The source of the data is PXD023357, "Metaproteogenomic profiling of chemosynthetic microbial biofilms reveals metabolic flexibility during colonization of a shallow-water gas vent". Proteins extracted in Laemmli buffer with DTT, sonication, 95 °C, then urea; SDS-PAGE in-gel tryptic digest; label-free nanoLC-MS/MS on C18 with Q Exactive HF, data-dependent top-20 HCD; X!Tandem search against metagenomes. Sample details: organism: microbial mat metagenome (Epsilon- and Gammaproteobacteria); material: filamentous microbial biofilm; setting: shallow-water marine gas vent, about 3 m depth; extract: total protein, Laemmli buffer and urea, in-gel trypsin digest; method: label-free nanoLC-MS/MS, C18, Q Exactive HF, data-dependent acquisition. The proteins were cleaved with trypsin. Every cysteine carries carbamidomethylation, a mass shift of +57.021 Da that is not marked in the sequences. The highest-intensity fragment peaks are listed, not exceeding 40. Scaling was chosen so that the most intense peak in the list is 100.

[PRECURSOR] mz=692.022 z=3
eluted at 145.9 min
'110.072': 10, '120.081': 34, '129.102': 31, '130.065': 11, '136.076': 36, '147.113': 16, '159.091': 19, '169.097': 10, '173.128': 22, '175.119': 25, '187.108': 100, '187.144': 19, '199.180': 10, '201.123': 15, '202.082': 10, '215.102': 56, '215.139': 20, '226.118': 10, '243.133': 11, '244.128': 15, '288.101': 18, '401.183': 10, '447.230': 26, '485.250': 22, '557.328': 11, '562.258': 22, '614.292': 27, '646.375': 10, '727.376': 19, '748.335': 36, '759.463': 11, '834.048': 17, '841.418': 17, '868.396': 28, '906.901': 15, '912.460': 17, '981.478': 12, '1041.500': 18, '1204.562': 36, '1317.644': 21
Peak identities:
120.081 → immonium F
136.076 → immonium Y
173.128 → int SL-CO
175.119 → y1+
187.108 → a2+
201.123 → int SL
215.102 → b2+
215.139 → int LE-CO
243.133 → int LE
244.128 → int DK
485.250 → y3+
614.292 → y4+
727.376 → y5+
841.418 → y6+
912.460 → y7+
1041.500 → y8+
1204.562 → y9+
1317.644 → y10+
Best candidate: DVVSLDKLYEANLEYFR (99%)
Modified residues: none
Theoretical neutral mass: 2073.0419 Da
Intensity explained: 59%
Bonds covered: 10 of 16
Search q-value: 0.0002